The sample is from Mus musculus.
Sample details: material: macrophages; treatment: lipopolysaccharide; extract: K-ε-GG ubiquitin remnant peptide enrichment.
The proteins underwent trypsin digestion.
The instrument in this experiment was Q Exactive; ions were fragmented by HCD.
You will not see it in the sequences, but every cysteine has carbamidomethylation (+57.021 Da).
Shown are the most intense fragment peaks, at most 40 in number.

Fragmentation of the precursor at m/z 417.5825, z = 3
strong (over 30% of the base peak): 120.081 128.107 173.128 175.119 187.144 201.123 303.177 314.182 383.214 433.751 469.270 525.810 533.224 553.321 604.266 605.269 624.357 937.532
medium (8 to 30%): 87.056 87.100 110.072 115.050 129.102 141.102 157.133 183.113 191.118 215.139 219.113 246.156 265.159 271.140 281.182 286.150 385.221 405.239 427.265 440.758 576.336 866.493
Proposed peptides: {"VTIAK(gg)AGIHAR": 0.99}
Modifications: a diglycine remnant of ubiquitin on K5 | Calculated monoisotopic mass: 1249.7255 Da | Error: +0.1 ppm | Backbone bonds with an ion: 9 of 10 | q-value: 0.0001 | Source protein: DNA replication licensing factor MCM3 (Mcm3, P25206) | Precursor neutral mass: 1249.726 Da | Order not shown by the fragments: G7-I8
Matched peaks:
- 110.072: imm(H)
- 173.128: a2
- 175.119: y1
- 183.113: b2-H2O
- 187.144: TI-CO internal
- 201.123: b2
- 215.139: TI internal
- 246.156: y2
- 314.182: AK(gg) internal
- 383.214: y3
- 385.221: AK(gg)A internal
- 427.265: IAK(gg) internal
- 433.751: y7++
- 469.270: y8++
- 525.810: y9++
- 553.321: y5
- 576.336: y10++
- 624.357: y6
- 866.493: y7
- 937.532: y8